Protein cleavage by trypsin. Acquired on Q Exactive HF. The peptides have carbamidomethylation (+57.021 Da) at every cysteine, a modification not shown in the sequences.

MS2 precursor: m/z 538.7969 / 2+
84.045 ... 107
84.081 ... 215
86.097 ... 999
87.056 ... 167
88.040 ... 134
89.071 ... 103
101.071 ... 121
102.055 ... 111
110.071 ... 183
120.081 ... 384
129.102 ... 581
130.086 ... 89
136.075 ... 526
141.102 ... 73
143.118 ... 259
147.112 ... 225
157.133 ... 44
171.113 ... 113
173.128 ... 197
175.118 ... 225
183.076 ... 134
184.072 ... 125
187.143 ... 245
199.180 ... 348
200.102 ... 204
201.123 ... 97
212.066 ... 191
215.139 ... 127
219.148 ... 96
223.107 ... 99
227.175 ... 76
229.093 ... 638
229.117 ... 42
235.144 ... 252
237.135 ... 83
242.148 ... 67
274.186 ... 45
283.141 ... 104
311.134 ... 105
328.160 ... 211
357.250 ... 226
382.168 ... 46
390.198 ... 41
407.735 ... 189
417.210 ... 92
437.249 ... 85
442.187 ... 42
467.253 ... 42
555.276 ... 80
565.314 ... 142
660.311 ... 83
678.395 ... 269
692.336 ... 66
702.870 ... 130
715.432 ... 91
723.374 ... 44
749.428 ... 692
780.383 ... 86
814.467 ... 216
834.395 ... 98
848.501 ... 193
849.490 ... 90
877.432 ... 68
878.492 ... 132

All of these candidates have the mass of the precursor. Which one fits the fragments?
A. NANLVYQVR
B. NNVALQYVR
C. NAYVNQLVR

Candidate B.

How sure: almost certain
Ions assigned:
175.118: y1
274.186: y2
437.249: y3
565.314: y4
678.395: y5
749.428: y6
848.501: y7
229.093: b2
328.160: b3
212.066: b2-NH3
311.134: b3-NH3
382.168: b4-NH3
87.056: a1
84.045: Q-NH3 immonium
86.097: L/I immonium
101.071: Q immonium
136.075: Y immonium